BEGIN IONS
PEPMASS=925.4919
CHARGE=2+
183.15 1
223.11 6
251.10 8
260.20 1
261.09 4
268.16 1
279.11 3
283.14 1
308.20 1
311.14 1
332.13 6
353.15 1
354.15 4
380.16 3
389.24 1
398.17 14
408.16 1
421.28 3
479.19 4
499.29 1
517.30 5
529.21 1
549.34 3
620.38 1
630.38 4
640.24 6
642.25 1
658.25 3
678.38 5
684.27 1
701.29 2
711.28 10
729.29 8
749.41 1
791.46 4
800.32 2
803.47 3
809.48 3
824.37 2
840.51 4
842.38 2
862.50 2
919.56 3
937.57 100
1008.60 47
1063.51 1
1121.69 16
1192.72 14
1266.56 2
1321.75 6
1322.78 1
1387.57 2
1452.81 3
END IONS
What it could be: {"SYFMEAIAPPLLQELK": "99%"}
Modified residues: none
Chemical formula: C87H136N18O24S
Precursor error: -0.2 ppm
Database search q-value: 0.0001
Protein match: Fatty acid synthase (FASN, P49327)
Protein's organism: Homo sapiens
Precursor neutral mass: 1848.969 Da
Peptide ends: one end was not made by the enzyme
Fragment annotation: 260.20 = y2, 389.24 = y3, 517.30 = y4, 630.38 = y5, 840.51 = y7, 937.57 = y8, 1008.60 = y9, 1121.69 = y10, 1192.72 = y11, 1452.81 = y13, 251.10 = b2, 398.17 = b3, 529.21 = b4, 658.25 = b5, 729.29 = b6, 499.29 = y4-H2O, 919.56 = y8-H2O, 380.16 = b3-H2O, 640.24 = b5-H2O, 711.28 = b6-H2O, 223.11 = a2, 701.29 = a6, 261.09 = int(ME), 279.11 = int(FM), 308.20 = int(PPL), 311.14 = int(YF), 332.13 = int(MEA), 408.16 = int(FME), 421.28 = int(PPLL), 479.19 = int(FMEA), 678.38 = int(PPLLQE)

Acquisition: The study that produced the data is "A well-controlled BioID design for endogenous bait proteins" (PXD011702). Taxonomy: Homo sapiens. Experimental condition: strain: HCT116; material: cells; treatment: doxorubicin and biotin; dose: doxorubicin 1 µM; biotin 50 µM; time: 24 h; medium: McCoy's 5A with dialyzed FBS; extract: streptavidin enrichment of biotinylated proteins. Proteins were cut into peptides with trypsin. Instrument | Q Exactive. The peak lists were processed by MaxQuant, which moves fragments of known charge to their 1+ m/z.